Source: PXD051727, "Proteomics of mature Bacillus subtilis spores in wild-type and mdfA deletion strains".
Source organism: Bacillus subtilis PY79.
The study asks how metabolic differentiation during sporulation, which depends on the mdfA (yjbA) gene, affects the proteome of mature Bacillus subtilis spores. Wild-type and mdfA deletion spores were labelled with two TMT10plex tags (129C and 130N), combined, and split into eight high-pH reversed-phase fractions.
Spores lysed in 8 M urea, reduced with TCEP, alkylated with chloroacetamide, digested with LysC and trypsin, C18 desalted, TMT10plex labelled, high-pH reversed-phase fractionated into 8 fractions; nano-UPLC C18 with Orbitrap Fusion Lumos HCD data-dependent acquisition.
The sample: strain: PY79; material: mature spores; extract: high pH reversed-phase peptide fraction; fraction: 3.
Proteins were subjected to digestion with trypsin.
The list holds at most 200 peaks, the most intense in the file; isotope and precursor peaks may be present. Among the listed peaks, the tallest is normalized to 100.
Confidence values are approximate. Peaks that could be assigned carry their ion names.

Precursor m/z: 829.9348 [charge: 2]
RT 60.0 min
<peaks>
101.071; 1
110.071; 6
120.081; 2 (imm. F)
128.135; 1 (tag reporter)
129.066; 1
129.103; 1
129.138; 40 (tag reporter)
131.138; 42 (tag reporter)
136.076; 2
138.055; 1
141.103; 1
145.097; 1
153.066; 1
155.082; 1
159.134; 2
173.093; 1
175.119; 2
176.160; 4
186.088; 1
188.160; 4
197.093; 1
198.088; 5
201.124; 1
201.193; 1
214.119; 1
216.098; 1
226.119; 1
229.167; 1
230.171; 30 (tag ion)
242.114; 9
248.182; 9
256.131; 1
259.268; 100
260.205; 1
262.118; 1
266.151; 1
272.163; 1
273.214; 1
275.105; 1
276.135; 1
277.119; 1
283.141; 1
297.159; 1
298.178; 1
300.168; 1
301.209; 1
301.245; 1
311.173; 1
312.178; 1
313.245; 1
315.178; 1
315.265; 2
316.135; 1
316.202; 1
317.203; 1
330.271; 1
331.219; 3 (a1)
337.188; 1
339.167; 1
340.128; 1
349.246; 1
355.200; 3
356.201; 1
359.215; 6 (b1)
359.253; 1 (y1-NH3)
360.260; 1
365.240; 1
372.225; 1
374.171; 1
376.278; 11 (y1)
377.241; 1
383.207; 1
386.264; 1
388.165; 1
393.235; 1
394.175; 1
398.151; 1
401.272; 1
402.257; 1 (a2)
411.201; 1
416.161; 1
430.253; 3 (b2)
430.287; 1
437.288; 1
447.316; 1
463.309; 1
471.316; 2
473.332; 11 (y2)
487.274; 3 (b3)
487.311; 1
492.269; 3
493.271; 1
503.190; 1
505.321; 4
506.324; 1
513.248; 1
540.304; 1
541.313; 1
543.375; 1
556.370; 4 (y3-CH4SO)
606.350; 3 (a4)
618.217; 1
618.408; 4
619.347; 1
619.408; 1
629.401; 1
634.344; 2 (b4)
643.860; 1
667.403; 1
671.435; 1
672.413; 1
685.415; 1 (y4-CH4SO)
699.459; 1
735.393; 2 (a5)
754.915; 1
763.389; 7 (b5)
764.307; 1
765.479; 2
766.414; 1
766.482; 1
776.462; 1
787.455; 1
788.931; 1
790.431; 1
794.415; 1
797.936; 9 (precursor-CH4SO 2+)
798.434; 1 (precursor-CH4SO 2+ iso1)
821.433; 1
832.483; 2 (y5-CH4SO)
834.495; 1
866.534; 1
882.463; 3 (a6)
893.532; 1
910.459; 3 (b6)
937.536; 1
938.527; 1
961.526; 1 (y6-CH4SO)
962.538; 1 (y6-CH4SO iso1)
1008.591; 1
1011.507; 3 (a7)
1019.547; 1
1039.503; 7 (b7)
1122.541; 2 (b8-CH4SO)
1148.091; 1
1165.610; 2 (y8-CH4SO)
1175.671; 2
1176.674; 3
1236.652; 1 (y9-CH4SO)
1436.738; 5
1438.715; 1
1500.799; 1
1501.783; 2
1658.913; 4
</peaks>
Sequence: [TMT6plex]-EAGFEFEM[Oxidation]PK[TMT6plex]
How sure: 0.90
Modified residues: a TMT 6/10/11-plex tag on the N-terminus, oxidation on M8 and a TMT 6/10/11-plex tag on K10
Calculated mass: 1657.8427 Da
Precursor mass error: +7.4 ppm
Cleavages seen: 9 of 9
Protein match: Putative aspartate aminotransferase YhdR (yhdR, O07587)
Location: 317-326
Taxon: Bacillus subtilis